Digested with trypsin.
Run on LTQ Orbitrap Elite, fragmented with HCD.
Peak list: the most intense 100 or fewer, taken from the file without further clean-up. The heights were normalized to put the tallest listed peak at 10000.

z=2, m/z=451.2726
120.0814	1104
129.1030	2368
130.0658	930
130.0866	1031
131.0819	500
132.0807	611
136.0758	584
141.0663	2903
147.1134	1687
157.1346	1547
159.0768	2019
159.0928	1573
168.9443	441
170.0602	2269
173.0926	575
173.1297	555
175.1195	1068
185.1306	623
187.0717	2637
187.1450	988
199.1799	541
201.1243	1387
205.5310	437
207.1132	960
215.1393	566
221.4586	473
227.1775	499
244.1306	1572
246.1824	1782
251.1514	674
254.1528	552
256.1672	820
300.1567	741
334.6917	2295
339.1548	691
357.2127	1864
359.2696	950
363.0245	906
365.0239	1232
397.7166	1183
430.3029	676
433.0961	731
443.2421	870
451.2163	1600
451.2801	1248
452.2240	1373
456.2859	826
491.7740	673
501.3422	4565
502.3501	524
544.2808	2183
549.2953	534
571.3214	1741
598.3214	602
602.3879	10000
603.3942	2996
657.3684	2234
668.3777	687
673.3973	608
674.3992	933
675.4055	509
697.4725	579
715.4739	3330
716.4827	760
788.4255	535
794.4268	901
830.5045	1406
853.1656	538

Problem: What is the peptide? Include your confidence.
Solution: ADITAALVK, 0.99

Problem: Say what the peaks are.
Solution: y_1-H2O+ at 129.1030, y_1-NH3+ at 130.0866, y_1+ at 147.1134, a_2+ at 159.0768, b_2+ at 187.0717, TAA internal at 244.1306, y_2+ at 246.1824, AAL internal at 256.1672, b_3+ at 300.1567, ITAA internal at 357.2127, y_3+ at 359.2696, y_4+ at 430.3029, y_5+ at 501.3422, y_5+ iso1 at 502.3501, y_6+ at 602.3879, y_6+ iso1 at 603.3942, y_7+ at 715.4739, y_7+ iso1 at 716.4827, y_8+ at 830.5045

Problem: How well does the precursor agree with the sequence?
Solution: The calculated m/z is 451.2713, so the error is +2.9 ppm.